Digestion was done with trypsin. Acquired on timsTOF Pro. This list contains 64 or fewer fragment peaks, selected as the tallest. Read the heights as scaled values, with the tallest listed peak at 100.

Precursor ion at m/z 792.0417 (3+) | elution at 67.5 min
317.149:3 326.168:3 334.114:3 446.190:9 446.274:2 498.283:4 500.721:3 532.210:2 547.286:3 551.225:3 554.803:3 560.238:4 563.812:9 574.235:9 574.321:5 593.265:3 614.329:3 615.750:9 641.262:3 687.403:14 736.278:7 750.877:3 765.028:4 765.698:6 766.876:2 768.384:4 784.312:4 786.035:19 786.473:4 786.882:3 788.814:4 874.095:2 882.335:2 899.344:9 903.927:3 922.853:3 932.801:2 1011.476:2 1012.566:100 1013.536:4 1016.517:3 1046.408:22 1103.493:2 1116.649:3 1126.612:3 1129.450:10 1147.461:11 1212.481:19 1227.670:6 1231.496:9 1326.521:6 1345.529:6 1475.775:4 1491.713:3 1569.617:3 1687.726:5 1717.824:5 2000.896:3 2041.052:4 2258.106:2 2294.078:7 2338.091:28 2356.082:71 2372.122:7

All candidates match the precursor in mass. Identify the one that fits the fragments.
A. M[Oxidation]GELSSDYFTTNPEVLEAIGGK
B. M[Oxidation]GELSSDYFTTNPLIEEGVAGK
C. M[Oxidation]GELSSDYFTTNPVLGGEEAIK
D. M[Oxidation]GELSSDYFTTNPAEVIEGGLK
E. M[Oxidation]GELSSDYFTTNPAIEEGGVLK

M[Oxidation]GELSSDYFTTNPEVLEAIGGK, choice A. b and y ions matched: 16 for A, 12 for B, 11 for C, 12 for D and 11 for E.

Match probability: 0.99
Fragment assignments:
498.283,y10-NH3++
554.803,y11-H2O++
563.812,y11++
574.321,y6
614.329,y12++
687.403,y7
736.278,b7
786.035,precursor-H2O+++
786.473,y8
899.344,b8
1012.566,y10
1046.408,b9
1126.612,y11
1129.450,b10-H2O
1147.461,b10
1227.670,y12
1345.529,b12-NH3
1475.775,y14
1687.726,b15
2000.896,b18
2041.052,y19